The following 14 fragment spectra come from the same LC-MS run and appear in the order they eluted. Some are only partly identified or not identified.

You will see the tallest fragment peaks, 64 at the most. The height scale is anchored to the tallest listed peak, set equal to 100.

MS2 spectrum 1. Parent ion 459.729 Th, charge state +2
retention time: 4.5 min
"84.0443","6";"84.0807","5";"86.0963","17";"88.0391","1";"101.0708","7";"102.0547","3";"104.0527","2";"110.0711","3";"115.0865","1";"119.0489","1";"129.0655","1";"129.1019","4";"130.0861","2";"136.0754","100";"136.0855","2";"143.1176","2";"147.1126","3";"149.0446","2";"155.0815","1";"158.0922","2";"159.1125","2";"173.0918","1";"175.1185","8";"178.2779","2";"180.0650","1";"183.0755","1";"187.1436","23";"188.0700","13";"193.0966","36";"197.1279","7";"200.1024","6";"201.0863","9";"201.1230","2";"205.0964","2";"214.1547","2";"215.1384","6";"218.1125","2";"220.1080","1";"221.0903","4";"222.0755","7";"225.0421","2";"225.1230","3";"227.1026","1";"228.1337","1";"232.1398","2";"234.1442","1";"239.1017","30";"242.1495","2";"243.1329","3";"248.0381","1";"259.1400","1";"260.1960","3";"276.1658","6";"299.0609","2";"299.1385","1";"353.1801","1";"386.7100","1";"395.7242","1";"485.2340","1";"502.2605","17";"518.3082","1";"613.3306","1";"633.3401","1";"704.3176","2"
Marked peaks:
84.04	immonium E-H2O
86.10	immonium L/I
88.04	immonium D
102.05	immonium E
158.09	y1-NH3
175.12	y1
187.14	a2
197.13	b2-H2O
215.14	b2
259.14	y2-NH3
276.17	y2
485.23	y4-NH3
502.26	y4
704.32	y6
Top candidate: TLSDPETR
Match confidence: 95%
Formula: C37H63N11O16; Calculated monoisotopic mass: 917.4454 Da; Bond coverage: 4 of 7; Order taken from the database: T1-L2, S3-D4, P5-E6

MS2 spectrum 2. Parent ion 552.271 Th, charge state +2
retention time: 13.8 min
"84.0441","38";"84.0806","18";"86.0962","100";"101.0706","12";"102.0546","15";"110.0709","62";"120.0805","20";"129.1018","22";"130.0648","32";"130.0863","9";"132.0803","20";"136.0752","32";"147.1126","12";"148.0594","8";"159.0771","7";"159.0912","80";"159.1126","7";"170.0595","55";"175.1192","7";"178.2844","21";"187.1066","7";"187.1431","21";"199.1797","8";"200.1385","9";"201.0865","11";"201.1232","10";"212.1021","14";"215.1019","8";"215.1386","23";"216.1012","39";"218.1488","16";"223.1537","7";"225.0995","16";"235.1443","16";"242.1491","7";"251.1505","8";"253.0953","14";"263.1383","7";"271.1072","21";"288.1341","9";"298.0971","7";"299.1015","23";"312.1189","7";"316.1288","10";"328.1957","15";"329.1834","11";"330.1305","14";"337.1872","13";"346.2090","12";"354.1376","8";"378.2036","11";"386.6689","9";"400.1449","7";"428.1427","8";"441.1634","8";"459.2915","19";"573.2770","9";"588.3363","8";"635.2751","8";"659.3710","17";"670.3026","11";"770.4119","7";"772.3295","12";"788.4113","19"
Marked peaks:
84.04	immonium E-H2O
84.08	immonium K-NH3
86.10	immonium L/I
101.07	immonium Q
102.05	immonium E
129.10	y1-H2O
130.09	y1-NH3
147.11	y1
159.09	immonium W
200.14	y2-H2O
201.12	y2-NH3
218.15	y2
288.13	a2
312.12	internal EEA-H2O
316.13	b2
328.20	y3-H2O
329.18	y3-NH3
330.13	internal EEA
346.21	y3
459.29	y4
588.34	y5
659.37	y6
770.41	y7-H2O
788.41	y7
Top candidate: WEEAELQAK
Match confidence: 99%
Formula: C49H74N12O17; Calculated monoisotopic mass: 1102.5295 Da; Bond coverage: 7 of 8; Order taken from the database: W1-E2

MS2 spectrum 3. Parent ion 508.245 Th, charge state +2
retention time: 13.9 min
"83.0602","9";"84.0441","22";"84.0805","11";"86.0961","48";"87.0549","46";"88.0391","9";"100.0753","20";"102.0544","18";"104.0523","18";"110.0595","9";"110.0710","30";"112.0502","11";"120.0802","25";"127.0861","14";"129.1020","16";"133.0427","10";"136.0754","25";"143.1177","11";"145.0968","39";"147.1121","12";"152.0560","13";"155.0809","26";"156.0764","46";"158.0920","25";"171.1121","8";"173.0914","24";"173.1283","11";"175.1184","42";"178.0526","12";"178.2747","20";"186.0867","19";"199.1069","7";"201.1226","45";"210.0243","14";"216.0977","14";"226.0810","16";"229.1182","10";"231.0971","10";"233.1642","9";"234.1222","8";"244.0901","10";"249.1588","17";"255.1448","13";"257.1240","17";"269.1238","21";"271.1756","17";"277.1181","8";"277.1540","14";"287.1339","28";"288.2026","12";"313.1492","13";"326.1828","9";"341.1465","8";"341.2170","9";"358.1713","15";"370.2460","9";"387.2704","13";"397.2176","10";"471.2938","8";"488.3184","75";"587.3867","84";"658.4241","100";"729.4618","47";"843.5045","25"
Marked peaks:
84.04	immonium E-H2O
87.05	immonium N
102.05	immonium E
110.07	immonium H
120.08	immonium F
156.08	y1
201.12	a2
229.12	b2
255.14	y2
326.18	y3
397.22	y4
Top candidate: VENFEAAVH
Match confidence: 70%

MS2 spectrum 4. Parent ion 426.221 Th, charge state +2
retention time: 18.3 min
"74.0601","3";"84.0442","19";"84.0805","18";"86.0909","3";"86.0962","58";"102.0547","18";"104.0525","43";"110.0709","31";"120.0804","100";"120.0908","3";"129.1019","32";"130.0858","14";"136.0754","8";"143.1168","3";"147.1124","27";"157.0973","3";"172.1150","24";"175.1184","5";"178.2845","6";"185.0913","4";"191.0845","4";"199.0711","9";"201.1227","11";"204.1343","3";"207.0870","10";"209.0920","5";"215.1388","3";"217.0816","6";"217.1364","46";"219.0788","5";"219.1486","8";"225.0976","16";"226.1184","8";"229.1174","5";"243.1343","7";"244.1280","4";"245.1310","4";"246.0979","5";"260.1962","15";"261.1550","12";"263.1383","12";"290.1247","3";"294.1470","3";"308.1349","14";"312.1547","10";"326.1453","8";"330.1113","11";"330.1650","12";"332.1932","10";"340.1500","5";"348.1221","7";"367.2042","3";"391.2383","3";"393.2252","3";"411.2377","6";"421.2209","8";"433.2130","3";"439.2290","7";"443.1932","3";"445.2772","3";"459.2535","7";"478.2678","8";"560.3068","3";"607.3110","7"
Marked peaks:
84.04	immonium E-H2O
84.08	immonium K-NH3
86.10	immonium L/I
102.05	immonium E
104.05	immonium M
129.10	y1-H2O
130.09	y1-NH3
147.11	y1
217.14	a2
245.13	b2
260.20	y2
312.15	internal LES-H2O
330.11	internal ESM-H2O
330.17	internal LES
348.12	internal ESM
391.24	y3
443.19	b4-H2O
478.27	y4
607.31	y5
Top candidate: MLESMIK
Match confidence: 80%

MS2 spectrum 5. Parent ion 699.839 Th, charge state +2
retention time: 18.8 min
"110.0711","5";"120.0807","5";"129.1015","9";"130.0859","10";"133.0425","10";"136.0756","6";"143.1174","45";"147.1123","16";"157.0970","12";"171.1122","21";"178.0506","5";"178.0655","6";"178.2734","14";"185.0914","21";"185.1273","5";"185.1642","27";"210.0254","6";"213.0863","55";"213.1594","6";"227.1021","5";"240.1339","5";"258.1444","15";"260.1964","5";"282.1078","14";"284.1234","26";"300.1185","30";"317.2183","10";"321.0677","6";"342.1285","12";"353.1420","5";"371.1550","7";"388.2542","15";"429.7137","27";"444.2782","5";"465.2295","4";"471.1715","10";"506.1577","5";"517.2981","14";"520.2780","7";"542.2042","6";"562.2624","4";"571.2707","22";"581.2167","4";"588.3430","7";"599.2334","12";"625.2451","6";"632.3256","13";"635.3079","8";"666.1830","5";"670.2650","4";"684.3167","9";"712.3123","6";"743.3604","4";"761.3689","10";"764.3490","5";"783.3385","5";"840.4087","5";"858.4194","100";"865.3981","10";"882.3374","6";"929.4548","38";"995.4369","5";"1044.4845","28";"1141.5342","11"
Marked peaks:
129.10	y1-H2O
130.09	y1-NH3
143.12	a2
147.11	y1
157.10	internal SP-CO
171.11	b2
185.09	internal SP
213.09	internal PD
227.10	internal PE
240.13	b3-H2O
258.14	b3
260.20	y2
282.11	internal SPD-H2O
284.12	internal PDA
300.12	internal SPD
317.22	y3
342.13	internal PED
371.16	internal SPDA
388.25	y4
429.71	y8(2+)
465.23	y9(2+)
471.17	internal PEDE
517.30	y5
542.20	internal PEDEA
562.26	y11-H2O(2+)
571.27	y11(2+)
599.23	internal PEDEAG
625.25	internal PDAPED
632.33	y6
743.36	y7-H2O
761.37	y7
840.41	y8-H2O
858.42	y8
929.45	y9
1044.48	y10
1141.53	y11
Top candidate: GLSPDAPEDEAGIK
Match confidence: 99%
Formula: C59H95N15O24; Calculated monoisotopic mass: 1397.6674 Da; Bond coverage: 12 of 13; Order taken from the database: G1-L2

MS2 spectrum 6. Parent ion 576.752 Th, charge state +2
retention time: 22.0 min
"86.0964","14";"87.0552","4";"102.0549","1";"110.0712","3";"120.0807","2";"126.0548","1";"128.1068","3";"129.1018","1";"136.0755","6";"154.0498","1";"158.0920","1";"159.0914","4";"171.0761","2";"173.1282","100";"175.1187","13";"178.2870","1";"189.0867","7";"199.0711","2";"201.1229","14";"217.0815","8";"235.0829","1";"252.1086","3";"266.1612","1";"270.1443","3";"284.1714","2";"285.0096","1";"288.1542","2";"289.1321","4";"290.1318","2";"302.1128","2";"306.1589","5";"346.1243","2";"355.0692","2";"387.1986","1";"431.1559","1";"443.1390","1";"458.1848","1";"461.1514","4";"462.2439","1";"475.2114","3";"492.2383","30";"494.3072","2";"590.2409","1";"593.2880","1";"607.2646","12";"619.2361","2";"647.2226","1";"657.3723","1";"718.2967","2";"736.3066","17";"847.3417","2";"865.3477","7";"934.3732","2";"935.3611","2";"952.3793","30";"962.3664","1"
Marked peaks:
86.10	immonium L/I
102.05	immonium E
158.09	y1-NH3
159.09	immonium W
173.13	a2
175.12	y1
189.09	internal SE-CO
199.07	internal SE-H2O
201.12	b2
217.08	internal SE
270.14	b3-H2O
288.15	b3
289.13	y2-NH3
302.11	internal DW
306.16	y2
346.12	internal SEE
431.16	internal EDW
461.15	internal SEED
475.21	y3-NH3
492.24	y3
590.24	y4-NH3
607.26	y4
718.30	y5-H2O
736.31	y5
847.34	b7
865.35	y6
934.37	y7-H2O
935.36	y7-NH3
952.38	y7
Top candidate: SLSEEDWMR
Match confidence: 99%
Formula: C48H73N13O18S; Calculated monoisotopic mass: 1151.4917 Da; Bond coverage: 7 of 8; Order taken from the database: S1-L2

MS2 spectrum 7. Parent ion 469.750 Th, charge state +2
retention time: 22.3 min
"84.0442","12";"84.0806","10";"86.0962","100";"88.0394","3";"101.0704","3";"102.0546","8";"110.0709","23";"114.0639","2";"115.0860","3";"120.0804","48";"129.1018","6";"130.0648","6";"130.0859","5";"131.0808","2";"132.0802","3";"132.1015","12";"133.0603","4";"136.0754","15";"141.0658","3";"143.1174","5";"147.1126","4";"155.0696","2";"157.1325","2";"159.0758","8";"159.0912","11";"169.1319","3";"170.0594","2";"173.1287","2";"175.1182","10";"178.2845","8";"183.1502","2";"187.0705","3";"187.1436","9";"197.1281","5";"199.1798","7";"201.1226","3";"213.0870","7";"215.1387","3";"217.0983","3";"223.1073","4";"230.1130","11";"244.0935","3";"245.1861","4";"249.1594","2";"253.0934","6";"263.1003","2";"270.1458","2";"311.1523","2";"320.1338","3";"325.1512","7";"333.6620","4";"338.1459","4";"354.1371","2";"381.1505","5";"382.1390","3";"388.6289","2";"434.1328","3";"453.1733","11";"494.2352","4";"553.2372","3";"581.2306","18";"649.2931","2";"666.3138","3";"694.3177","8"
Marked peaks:
84.04	immonium E-H2O
86.10	immonium L/I
88.04	immonium D
101.07	immonium Q
102.05	immonium E
110.07	immonium H
132.10	y1
245.19	y2
320.13	b3-H2O
338.15	b3
381.15	internal HDQ
382.14	internal EHD
453.17	b4
494.24	internal HDQL
553.24	a5
581.23	b5
694.32	b6
Top candidate: AEHDQLLL
Match confidence: 95%
Formula: C41H67N11O14; Calculated monoisotopic mass: 937.4869 Da; Bond coverage: 5 of 7; Order taken from the database: A1-H3

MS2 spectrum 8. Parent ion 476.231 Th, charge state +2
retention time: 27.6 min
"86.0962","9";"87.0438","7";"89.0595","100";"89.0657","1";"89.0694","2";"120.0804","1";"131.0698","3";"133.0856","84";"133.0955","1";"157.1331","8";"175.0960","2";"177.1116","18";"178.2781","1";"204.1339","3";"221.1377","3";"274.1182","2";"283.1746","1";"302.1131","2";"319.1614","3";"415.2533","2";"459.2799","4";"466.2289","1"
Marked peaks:
86.10	immonium L/I
120.08	immonium F
157.13	a2
204.13	y2
319.16	y3
466.23	y4
Top candidate: AIDWFDGK
Match confidence: 70%

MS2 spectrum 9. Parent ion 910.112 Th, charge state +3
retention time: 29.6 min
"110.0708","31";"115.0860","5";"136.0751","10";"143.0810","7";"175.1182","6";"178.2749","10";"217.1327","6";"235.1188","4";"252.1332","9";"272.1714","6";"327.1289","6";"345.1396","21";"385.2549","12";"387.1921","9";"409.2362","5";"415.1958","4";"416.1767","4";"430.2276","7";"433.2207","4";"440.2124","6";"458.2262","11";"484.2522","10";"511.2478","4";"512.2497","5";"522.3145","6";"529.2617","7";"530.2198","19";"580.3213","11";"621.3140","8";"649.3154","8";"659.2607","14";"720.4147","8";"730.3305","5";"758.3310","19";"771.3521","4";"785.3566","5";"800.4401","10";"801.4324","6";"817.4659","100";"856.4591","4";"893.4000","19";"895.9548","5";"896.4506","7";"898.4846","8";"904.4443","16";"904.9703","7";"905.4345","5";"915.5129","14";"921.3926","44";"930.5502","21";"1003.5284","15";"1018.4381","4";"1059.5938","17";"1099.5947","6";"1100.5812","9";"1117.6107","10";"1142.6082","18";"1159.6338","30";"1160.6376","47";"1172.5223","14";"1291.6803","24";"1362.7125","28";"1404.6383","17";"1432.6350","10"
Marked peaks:
110.07	immonium H
136.08	immonium Y
175.12	y1
252.13	internal PPG
272.17	y2
415.20	b3
512.25	internal PPGPY
530.22	b4
580.32	y9(2+)
659.26	b5
730.33	a6
758.33	b6
785.36	b13(2+)
801.43	y6-NH3
893.40	a7
895.95	y15-NH3(2+)
896.45	y15-NH3(2+) M+1
898.48	y7-NH3
904.44	precursor-NH3(3+)
915.51	y7
921.39	b7
1018.44	b8
1142.61	y9-NH3
1159.63	y9
1172.52	b10
1404.64	a12
1432.64	b12
Top candidate: REEDEVYPPGPYHPFPNYIRPR
Match confidence: 99%
Formula: C126H178N34O35; Calculated monoisotopic mass: 2727.3194 Da; Bond coverage: 12 of 21; Order taken from the database: R1-E3, P9-G10, P11-Y12, P14-F15, P16-R20

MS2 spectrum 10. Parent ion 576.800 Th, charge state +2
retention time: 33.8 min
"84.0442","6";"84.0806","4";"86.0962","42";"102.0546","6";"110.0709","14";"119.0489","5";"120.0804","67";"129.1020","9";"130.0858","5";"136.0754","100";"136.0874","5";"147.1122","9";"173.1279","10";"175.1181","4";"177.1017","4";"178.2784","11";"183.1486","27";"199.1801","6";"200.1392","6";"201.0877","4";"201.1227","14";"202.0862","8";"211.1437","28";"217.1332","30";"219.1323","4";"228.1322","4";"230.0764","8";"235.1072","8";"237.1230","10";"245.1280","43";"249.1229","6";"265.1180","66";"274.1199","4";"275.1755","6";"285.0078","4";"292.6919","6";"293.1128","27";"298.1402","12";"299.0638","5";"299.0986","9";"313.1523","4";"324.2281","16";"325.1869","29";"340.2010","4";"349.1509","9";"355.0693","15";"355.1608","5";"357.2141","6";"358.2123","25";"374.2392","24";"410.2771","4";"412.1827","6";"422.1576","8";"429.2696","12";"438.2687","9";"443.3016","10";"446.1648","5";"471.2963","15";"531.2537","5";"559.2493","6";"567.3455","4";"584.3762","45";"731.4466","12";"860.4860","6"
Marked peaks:
84.04	immonium E-H2O
84.08	immonium K-NH3
86.10	immonium L/I
102.05	immonium E
120.08	immonium F
129.10	y1-H2O
130.09	y1-NH3
136.08	immonium Y
147.11	y1
183.15	internal PI-CO
200.14	internal IN-CO
211.14	internal PI
217.13	internal FP-CO
228.13	internal IN
245.13	internal FP
265.12	a2
292.69	y5(2+)
293.11	b2
325.19	internal PIN
357.21	y3-NH3
358.21	internal FPI
374.24	y3
422.16	b3
438.27	internal PINL
567.35	y5-NH3
584.38	y5
731.45	y6
860.49	y7
Top candidate: YEEFPINLK
Match confidence: 98%
Formula: C55H81N11O16; Calculated monoisotopic mass: 1151.5863 Da; Bond coverage: 5 of 8; Order taken from the database: Y1-E2, P5-I6, N7-L8

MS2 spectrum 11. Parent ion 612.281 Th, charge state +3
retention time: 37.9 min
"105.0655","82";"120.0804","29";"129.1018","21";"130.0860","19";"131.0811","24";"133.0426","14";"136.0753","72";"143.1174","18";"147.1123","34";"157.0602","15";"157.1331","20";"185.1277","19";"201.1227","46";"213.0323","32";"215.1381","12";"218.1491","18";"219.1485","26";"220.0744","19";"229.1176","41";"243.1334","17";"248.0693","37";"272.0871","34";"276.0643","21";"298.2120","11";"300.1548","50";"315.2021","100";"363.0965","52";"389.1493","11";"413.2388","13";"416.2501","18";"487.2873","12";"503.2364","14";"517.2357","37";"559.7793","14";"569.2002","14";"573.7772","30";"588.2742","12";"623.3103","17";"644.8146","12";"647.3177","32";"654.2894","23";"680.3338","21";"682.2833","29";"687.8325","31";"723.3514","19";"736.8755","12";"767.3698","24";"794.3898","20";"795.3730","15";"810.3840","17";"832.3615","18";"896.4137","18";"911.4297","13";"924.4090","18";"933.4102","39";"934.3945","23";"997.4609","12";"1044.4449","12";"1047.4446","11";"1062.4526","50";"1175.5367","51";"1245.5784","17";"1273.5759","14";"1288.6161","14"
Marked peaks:
129.10	y1-H2O
130.09	y1-NH3
133.04	immonium C(cam)
136.08	immonium Y
147.11	y1
157.13	internal LA-CO
185.13	internal LA
201.12	y2-NH3
218.15	y2
220.07	a2
229.12	internal DL
248.07	b2
276.06	internal C[Carbamidomethyl]D
298.21	internal LAL
300.15	internal DLA
315.20	y3
363.10	b3
389.15	internal C[Carbamidomethyl]DL
413.24	internal DLAL
416.25	y4
487.29	y5
588.27	y10(2+)
644.81	y11(2+)
647.32	y6
680.33	y12(2+)
736.88	y13(2+)
794.39	y14(2+)
810.38	y7
896.41	a8
911.43	y8
924.41	b8
1044.44	y9-H2O
1062.45	y9
1175.54	y10
1288.62	y11
Top candidate: SC[Carbamidomethyl]DLALLETYC[Carbamidomethyl]ATPAK with a sodium ion in place of a proton (+21.982 Da) (unlocalised)
Match confidence: 90%

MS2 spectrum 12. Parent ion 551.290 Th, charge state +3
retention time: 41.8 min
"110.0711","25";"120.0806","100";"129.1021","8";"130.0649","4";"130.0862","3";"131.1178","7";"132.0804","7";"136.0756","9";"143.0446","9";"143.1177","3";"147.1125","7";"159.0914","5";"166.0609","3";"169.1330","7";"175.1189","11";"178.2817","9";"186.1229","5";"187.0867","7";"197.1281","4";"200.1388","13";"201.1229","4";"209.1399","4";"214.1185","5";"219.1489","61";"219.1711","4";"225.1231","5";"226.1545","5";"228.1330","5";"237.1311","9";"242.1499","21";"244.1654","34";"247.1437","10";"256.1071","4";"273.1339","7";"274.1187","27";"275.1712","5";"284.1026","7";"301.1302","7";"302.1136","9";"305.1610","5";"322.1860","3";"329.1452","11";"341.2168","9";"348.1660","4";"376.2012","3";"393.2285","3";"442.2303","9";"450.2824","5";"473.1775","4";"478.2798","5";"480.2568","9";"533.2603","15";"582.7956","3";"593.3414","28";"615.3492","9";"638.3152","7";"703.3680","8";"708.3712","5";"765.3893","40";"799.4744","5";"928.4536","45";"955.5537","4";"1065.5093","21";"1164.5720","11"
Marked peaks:
110.07	immonium H
120.08	immonium F
136.08	immonium Y
175.12	y1
200.14	internal QV-CO
201.12	internal IS
219.15	a2
228.13	internal QV
242.15	internal LQ
247.14	b2
273.13	internal HY-CO
301.13	internal HY
305.16	y2-NH3
322.19	y2
341.22	internal VLQ
376.20	y3-NH3
393.23	y3
473.18	internal HYGD
478.28	internal LQVH
480.26	y4
533.26	y9(2+)
582.80	y10(2+)
593.34	y5
638.32	y11-NH3(2+)
703.37	y12(2+)
708.37	y6
765.39	y7
928.45	y8
1065.51	y9
1164.57	y10
Top candidate: FVLQVHYGDISAFR
Match confidence: 99%
Formula: C78H114N20O20; Calculated monoisotopic mass: 1650.8518 Da; Bond coverage: 11 of 13; Order taken from the database: F1-V2, L3-Q4

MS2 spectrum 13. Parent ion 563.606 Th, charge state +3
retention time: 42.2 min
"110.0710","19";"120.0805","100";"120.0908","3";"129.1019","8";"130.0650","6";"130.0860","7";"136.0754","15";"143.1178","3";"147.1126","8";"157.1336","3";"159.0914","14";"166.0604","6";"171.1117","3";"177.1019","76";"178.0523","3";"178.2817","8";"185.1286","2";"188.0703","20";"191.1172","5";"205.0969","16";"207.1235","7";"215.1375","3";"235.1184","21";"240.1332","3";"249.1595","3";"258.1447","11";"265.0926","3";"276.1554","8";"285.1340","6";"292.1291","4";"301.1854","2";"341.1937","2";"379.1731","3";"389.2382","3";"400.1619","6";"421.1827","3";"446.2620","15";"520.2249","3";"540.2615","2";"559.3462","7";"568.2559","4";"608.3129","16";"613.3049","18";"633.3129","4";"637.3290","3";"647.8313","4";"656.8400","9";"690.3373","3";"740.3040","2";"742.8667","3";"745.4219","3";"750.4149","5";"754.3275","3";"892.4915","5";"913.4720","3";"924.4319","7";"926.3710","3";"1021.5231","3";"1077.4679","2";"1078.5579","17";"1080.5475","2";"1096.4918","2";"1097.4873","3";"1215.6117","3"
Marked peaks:
110.07	immonium H
120.08	immonium F
129.10	y1-H2O
130.09	y1-NH3
143.12	internal LG-CO
147.11	y1
159.09	immonium W
171.11	internal LG
177.10	a2
205.10	b2
207.12	internal PH-CO
235.12	internal PH
258.14	y2-H2O
276.16	y2
389.24	y3
421.18	internal PHGE
446.26	y4
559.35	y5
608.31	y10(2+)
647.83	y11-H2O(2+)
656.84	y11(2+)
742.87	y13(2+)
745.42	y6
754.33	internal PHGEFW
892.49	y7
926.37	b9-H2O
1021.52	y8
1078.56	y9
1215.61	y10
Top candidate: GFGDPHGEFWLGLEK
Match confidence: 99%
Formula: C80H109N19O22; Calculated monoisotopic mass: 1687.7995 Da; Bond coverage: 12 of 14; Order taken from the database: G1-F2, G3-D4

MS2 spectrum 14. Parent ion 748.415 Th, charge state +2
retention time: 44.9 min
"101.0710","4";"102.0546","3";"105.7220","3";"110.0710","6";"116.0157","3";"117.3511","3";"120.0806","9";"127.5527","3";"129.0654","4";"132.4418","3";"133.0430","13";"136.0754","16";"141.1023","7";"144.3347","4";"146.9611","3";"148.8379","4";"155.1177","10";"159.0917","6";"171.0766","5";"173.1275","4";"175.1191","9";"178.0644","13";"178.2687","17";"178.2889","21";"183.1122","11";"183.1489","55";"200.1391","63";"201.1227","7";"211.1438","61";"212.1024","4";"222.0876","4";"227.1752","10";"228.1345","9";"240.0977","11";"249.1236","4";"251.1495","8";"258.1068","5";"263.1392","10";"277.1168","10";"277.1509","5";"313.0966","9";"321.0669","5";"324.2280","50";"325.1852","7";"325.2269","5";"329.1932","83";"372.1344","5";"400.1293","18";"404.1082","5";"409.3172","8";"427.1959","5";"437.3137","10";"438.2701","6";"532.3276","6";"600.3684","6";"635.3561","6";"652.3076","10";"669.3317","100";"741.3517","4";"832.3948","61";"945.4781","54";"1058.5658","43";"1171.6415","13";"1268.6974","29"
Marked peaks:
101.07	immonium Q
136.08	immonium Y
175.12	y1
183.15	internal IP-CO
200.14	a2
211.14	internal IP
227.18	internal LL
228.13	b2
324.23	internal IPL
325.19	b3
329.19	y3
427.20	y4-NH3
437.31	internal IPLL
438.27	b4
652.31	y6-NH3
669.33	y6
832.39	y7
945.48	y8
1058.57	y9
1171.64	y10
1268.70	y11
Top candidate: NIPLLLYPQDGPR
Match confidence: 99%
Formula: C69H110N18O19; Calculated monoisotopic mass: 1494.8195 Da; Bond coverage: 8 of 12; Order taken from the database: N1-I2, P8-D10, G11-P12

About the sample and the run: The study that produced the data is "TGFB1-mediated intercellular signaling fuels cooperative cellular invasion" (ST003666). Organism of origin: Homo sapiens. The study asks how leader and follower cell subpopulations, isolated from a collectively invading cancer cell population by image-guided selection (SaGA), communicate during cooperative invasion. Conditioned media from the two subpopulations were compared by label-free proteomics to define differences in their secreted proteins. Conditioned media from leader and follower cultures; label-free LC-MS/MS proteomics on Orbitrap Fusion Lumos, searched against human UniProtKB/Swiss-Prot. The sample: material: conditioned medium; strain: leader subpopulation. The peptides come from proteins digested with trypsin. Spectra were acquired by HCD fragmentation; the instrument was Thermo Orbitrap Fusion Lumos Tribrid.